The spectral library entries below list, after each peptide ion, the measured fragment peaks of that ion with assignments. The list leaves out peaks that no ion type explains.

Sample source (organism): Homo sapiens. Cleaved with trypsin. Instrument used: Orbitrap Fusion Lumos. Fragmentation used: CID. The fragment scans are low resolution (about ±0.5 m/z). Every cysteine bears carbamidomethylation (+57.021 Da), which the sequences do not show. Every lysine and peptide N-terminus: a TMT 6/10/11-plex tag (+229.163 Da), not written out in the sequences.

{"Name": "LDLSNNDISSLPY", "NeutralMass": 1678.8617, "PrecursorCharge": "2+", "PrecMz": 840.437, "mz": [279.1,566.4,1001.5,1114.6,1201.6,1270.6,1288.6,1383.7,1401.7,1402.9], "y": [322,18,21,59,20,33,23,16,999,79], "label": ["y2","y5","b7","b8","b9","b10-H2O","b10","b11-H2O","b11","b11 isotope"]}
Probability: 0.99